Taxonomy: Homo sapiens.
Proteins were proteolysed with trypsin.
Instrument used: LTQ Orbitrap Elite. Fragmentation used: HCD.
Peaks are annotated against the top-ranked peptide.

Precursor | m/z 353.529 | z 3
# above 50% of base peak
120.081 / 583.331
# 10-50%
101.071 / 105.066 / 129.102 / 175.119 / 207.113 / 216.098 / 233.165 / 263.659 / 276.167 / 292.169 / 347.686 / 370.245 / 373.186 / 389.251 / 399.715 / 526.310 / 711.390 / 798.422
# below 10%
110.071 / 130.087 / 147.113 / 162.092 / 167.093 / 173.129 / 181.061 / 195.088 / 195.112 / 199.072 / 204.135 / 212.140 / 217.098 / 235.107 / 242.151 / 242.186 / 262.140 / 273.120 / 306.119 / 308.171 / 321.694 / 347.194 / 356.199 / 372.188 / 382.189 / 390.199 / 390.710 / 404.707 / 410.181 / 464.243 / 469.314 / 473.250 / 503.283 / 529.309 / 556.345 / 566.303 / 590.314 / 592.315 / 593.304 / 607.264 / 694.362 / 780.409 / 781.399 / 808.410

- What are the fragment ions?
  101.071 -> Imm-Q | 110.071 -> Imm-H | 120.081 -> Imm-F | 167.093 -> internal GH-CO | 175.119 -> y1 | 195.088 -> internal GH | 207.113 -> internal FS-CO | 216.098 -> internal SQ | 217.098 -> internal FS-H2O | 233.165 -> a2 | 235.107 -> internal FS | 263.659 -> y4 2+ | 273.120 -> internal SQG | 276.167 -> y2 | 292.169 -> y5 2+ | 308.171 -> internal GHL | 347.194 -> y6-H2O 2+ | 347.686 -> y6-NH3 2+ | 356.199 -> y6 2+ | 389.251 -> y3 | 390.710 -> y7-H2O 2+ | 399.715 -> y7 2+ | 410.181 -> internal SQGH | 464.243 -> y8-H2O 2+ | 473.250 -> y8 2+ | 526.310 -> y4 | 566.303 -> y5-NH3 | 583.331 -> y5 | 694.362 -> y6-NH3 | 711.390 -> y6 | 780.409 -> y7-H2O | 781.399 -> y7-NH3 | 798.422 -> y7

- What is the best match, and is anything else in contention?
  LFSQGHLTR - confident, 99%

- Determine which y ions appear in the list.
  y1, y2, y3, y4, y5, y6, y7 and y8.

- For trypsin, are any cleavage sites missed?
  The peptide contains none.